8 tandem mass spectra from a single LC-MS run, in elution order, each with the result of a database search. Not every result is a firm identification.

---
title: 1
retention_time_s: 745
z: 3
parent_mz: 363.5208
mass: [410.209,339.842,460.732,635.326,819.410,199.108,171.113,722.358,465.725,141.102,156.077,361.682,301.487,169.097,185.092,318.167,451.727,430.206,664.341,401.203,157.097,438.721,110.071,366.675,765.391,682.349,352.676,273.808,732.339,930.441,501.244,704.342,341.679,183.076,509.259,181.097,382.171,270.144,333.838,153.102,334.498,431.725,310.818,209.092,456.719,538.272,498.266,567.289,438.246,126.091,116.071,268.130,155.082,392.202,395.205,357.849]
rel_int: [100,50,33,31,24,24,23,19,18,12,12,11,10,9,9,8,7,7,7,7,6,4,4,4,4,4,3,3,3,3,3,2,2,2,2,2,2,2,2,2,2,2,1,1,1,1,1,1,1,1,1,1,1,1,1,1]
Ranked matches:
  APTPSPRPEH: 99%
Peak labels: y1 at 156.077 | y3 at 382.171 | y4 at 538.272 | y5 at 635.326 | y5^2 at 318.167 | y6 at 722.358 | y6^2 at 361.682 | y7 at 819.410 | y7^2 at 410.209 | y7^3 at 273.808 | y8^2 at 460.732 | y9^2 at 509.259 | y9^3 at 339.842 | b2 at 169.097 | b3 at 270.144 | y6-18 at 704.342 | y6-18^2 at 352.676 | y7-18^2 at 401.203 | y8-18^2 at 451.727 | a2 at 141.102 | parent-17^3 at 357.849 | int. PS-28 at 157.097 | int. PT-28 at 171.113 | int. PT-18 at 181.097 | int. PS at 185.092 | int. PT at 199.108 | int. PSPR at 438.246 | int. PSPRPE at 664.341 | imm(H) at 110.071

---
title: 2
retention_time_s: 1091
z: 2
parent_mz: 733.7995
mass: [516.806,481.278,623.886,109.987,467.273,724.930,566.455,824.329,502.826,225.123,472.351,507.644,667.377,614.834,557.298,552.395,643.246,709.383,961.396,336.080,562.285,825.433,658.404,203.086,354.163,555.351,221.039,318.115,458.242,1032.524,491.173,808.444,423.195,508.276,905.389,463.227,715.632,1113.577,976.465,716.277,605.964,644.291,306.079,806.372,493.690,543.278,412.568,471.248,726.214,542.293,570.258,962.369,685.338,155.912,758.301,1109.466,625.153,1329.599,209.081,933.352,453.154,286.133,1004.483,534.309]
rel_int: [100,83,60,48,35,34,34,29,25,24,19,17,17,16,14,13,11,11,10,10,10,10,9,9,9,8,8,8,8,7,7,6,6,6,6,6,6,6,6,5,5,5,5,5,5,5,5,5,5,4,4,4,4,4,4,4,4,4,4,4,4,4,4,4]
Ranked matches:
  HSEHAFDHAVDSD: 90%
Peak labels: y7 at 758.301 | b7 at 824.329 | b8 at 961.396

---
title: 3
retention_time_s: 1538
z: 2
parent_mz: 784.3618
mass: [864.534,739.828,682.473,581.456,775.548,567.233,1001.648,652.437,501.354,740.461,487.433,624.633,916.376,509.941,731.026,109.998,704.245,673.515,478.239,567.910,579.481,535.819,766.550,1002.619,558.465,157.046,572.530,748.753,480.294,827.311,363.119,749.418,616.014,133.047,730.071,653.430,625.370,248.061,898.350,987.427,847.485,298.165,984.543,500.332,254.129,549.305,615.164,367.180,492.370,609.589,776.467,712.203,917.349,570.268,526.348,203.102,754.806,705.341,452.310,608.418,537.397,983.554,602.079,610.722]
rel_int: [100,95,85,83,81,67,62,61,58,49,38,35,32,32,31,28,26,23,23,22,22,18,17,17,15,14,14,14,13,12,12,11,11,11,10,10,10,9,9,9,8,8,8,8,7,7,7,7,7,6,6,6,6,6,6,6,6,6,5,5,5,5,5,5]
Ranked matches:
  RPLLTAPDHC[Carbamidomethyl]SDDA: 60%
  other: 40%
Peak labels: b13^2 at 739.828 | b9-18 at 983.554 | b9-17 at 984.543

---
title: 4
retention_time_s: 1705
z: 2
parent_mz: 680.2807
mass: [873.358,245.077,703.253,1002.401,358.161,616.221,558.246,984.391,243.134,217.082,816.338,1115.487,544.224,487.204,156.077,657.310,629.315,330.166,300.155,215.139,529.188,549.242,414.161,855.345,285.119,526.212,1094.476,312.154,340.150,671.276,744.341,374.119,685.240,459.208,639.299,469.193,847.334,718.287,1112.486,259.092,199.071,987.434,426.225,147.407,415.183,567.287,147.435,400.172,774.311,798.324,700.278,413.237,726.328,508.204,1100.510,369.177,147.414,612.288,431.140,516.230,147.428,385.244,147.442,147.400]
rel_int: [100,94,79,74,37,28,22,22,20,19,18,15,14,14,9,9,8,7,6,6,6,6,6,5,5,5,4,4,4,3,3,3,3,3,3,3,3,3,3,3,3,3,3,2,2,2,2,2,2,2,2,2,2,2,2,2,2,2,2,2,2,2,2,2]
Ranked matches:
  DEIEGLSSDEEH: 99%
Peak labels: y1 at 156.077 | y2 at 285.119 | y3 at 414.161 | y4 at 529.188 | y5 at 616.221 | y6 at 703.253 | y7 at 816.338 | y8 at 873.358 | y9 at 1002.401 | y10 at 1115.487 | y10^2 at 558.246 | b2 at 245.077 | b3 at 358.161 | b4 at 487.204 | b5 at 544.224 | b6 at 657.310 | b7 at 744.341 | y6-18 at 685.240 | y7-18 at 798.324 | y8-18 at 855.345 | y9-18 at 984.391 | y10-18^2 at 549.242 | b3-18 at 340.150 | b4-18 at 469.193 | b5-18 at 526.212 | b6-18 at 639.299 | b7-18 at 726.328 | a2 at 217.082 | a3 at 330.166 | a4 at 459.208 | a5 at 516.230 | a6 at 629.315 | parent-18^2 at 671.276 | int. EI-28 at 215.139 | int. EI at 243.134 | int. EE at 259.092 | int. IEG at 300.155 | int. DEE at 374.119 | int. IEGL at 413.237

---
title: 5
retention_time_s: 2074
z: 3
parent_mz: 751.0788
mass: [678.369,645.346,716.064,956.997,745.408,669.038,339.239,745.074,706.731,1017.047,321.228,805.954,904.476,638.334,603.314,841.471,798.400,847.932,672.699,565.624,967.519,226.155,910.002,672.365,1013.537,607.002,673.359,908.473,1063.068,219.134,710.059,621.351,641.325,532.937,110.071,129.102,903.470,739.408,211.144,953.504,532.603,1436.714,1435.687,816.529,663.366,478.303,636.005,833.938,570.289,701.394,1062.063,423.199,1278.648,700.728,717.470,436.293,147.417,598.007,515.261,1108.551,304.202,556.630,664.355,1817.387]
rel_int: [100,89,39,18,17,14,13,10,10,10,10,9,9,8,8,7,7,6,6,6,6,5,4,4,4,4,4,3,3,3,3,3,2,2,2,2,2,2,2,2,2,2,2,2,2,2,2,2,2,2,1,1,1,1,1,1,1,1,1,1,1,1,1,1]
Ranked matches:
  KPLPPLAVPQRPNSDAHDVIS: 99%
Peak labels: y2 at 219.134 | y5 at 570.289 | y6 at 641.325 | y13 at 1435.687 | y17^2 at 908.473 | y18^2 at 956.997 | y18^3 at 638.334 | y19^2 at 1013.537 | y20^2 at 1062.063 | b2 at 226.155 | b3 at 339.239 | b4 at 436.293 | b7 at 717.470 | b8 at 816.529 | b15^2 at 805.954 | b16^2 at 841.471 | b17^2 at 910.002 | b18^2 at 967.519 | b19^2 at 1017.047 | b3-18 at 321.228 | parent-18^3 at 745.074 | parent-17^3 at 745.408 | int. AHDV at 423.199 | int. PPLAV at 478.303 | imm(H) at 110.071

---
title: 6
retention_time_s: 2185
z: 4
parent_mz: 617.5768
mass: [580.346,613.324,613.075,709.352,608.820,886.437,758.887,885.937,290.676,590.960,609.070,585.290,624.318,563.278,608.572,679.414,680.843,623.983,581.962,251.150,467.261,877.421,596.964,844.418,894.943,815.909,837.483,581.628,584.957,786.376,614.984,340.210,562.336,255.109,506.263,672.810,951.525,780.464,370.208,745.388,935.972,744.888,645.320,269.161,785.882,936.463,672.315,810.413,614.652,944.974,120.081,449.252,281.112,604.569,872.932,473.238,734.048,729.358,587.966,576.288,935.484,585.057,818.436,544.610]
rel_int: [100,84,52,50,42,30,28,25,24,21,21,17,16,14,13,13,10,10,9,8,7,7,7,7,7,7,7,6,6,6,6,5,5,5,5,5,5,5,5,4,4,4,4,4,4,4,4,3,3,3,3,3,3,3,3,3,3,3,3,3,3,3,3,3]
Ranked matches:
  LHSLPQHYQGAGAGVNGTVPLTHI: 90%
Peak labels: y2 at 269.161 | y3 at 370.208 | y5 at 580.346 | y5^2 at 290.676 | y6 at 679.414 | y6^2 at 340.210 | y7 at 780.464 | y8 at 837.483 | y9 at 951.525 | b2 at 251.150 | b12^2 at 645.320 | b13^2 at 680.843 | b14^2 at 709.352 | b14^3 at 473.238 | b15^2 at 758.887 | b15^3 at 506.263 | b16^2 at 815.909 | b17^2 at 844.418 | b17^3 at 563.278 | b18^2 at 894.943 | b18^3 at 596.964 | y5-18 at 562.336 | y9-18^2 at 467.261 | b18-18^2 at 885.937 | b18-17^2 at 886.437 | parent-18^4 at 613.075 | parent-17^4 at 613.324 | int. PLTH at 449.252

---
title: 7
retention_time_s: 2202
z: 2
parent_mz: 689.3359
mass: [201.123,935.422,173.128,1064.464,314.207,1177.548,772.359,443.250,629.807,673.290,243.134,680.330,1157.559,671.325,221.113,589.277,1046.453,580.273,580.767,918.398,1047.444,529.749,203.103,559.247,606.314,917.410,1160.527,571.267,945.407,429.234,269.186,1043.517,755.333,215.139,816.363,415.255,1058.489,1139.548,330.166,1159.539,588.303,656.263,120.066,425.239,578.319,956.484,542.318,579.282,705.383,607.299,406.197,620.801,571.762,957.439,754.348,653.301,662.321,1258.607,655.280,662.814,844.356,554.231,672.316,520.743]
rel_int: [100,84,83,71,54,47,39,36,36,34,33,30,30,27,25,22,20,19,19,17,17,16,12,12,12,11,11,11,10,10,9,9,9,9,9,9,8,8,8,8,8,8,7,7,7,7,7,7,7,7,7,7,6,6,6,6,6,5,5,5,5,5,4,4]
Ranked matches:
  SLLEYVNHSNTT: 99%
Peak labels: y1 at 120.066 | y2 at 221.113 | y5 at 559.247 | y6 at 673.290 | y7 at 772.359 | y8 at 935.422 | y9 at 1064.464 | y10 at 1177.548 | y10^2 at 589.277 | b2 at 201.123 | b3 at 314.207 | b4 at 443.250 | b5 at 606.314 | b6 at 705.383 | b8 at 956.484 | b9 at 1043.517 | b10 at 1157.559 | b10^2 at 579.282 | b11 at 1258.607 | b11^2 at 629.807 | y2-18 at 203.103 | y6-18 at 655.280 | y6-17 at 656.263 | y7-18 at 754.348 | y7-17 at 755.333 | y8-18 at 917.410 | y8-17 at 918.398 | y9-18 at 1046.453 | y9-17 at 1047.444 | y10-18 at 1159.539 | y10-17 at 1160.527 | y10-18^2 at 580.273 | y10-17^2 at 580.767 | b4-18 at 425.239 | b5-18 at 588.303 | b10-18 at 1139.548 | b11-18^2 at 620.801 | a2 at 173.128 | a4 at 415.255 | a5 at 578.319 | parent-18^2 at 680.330 | int. LE-28 at 215.139 | int. LE at 243.134 | int. LEY at 406.197

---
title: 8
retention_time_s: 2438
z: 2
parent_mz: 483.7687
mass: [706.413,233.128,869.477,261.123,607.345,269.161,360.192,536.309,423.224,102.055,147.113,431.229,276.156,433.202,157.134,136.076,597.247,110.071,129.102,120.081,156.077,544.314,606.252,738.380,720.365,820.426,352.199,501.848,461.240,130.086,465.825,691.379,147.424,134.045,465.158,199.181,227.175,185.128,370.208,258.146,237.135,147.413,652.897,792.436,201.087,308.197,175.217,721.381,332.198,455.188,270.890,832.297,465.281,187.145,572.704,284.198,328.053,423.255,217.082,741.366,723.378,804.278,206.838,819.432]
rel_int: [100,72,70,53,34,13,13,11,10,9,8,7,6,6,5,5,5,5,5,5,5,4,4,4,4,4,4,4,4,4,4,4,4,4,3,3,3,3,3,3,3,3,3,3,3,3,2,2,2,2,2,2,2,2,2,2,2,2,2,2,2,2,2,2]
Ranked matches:
  PYVALFEK: 99%
Peak labels: y1 at 147.113 | y2 at 276.156 | y3 at 423.224 | y4 at 536.309 | y5 at 607.345 | y6 at 706.413 | y7 at 869.477 | b2 at 261.123 | b3 at 360.192 | b4 at 431.229 | b5 at 544.314 | b6 at 691.379 | b7 at 820.426 | y1-18 at 129.102 | y1-17 at 130.086 | y2-18 at 258.146 | a2 at 233.128 | a3 at 332.198 | int. AL-28 at 157.134 | int. AL at 185.128 | int. VAL at 284.198 | int. ALFE at 461.240 | imm(E) at 102.055 | imm(F) at 120.081 | imm(Y) at 136.076

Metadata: Experimental condition: run type: standard. How were the ions fragmented? By HCD. The peptides are synthetic standards.